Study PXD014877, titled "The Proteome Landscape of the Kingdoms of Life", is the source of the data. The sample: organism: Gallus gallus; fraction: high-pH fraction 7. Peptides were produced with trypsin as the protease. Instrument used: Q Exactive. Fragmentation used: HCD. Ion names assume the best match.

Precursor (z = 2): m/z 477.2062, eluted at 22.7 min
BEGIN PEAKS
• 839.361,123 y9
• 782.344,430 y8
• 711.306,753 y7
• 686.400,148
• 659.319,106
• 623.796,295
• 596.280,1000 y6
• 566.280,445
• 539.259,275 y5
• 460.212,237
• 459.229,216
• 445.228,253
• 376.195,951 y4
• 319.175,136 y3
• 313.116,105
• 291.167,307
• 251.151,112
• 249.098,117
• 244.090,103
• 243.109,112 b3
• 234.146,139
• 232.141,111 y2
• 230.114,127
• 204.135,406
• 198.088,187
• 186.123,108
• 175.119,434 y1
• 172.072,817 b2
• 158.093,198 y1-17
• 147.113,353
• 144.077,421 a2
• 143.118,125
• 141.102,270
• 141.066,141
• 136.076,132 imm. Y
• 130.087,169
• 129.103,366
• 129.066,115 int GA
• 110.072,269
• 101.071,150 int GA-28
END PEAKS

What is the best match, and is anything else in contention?
[Carbamidomethyl]-GGADGYGSGR
Match confidence: probable